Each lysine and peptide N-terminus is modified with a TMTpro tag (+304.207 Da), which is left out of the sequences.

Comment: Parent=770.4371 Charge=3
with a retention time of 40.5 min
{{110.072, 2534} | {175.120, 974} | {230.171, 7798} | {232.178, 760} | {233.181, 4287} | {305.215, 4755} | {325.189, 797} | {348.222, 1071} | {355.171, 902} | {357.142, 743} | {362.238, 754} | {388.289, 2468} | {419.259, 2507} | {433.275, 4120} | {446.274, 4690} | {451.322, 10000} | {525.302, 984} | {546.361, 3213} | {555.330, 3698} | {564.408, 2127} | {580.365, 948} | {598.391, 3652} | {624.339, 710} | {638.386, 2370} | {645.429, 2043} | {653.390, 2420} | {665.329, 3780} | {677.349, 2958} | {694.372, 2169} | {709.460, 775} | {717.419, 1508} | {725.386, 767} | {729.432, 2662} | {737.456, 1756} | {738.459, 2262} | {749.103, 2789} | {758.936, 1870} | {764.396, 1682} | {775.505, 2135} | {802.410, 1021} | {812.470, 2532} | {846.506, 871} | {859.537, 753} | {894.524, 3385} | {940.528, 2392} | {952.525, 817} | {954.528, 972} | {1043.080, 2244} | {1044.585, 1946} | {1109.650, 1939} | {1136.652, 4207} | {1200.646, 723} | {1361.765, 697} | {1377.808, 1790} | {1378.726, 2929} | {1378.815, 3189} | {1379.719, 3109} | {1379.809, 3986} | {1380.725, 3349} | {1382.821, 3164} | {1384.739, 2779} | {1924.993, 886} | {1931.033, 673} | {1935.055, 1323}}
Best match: NEEKPVQM[+15.9949]MFK [98%]
Modified residues: oxidation on M8; Monoisotopic mass: 2308.2741 Da; Matched intensity: 33%; Cleavages seen: 8 of 10; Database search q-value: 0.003; Precursor neutral mass: 2308.289 Da; Residues the ladder does not order: P5-V6
Peak assignments:
451.322,y1
598.391,y2
729.432,y3
1200.646,y7
419.259,b1
677.349,b3
1109.650,b4
555.330,b4++
653.390,b6++
717.419,b7++
812.470,y4-CH4SO
940.528,y5-CH4SO
1136.652,y7-CH4SO
749.103,p-CH4SO+++
325.189,internal PVQ
305.215,tag ion

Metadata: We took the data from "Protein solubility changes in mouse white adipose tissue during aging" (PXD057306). The origin of the sample is Mus musculus. Proteolysis: trypsin. Instrument and fragmentation method: Q Exactive HF, HCD.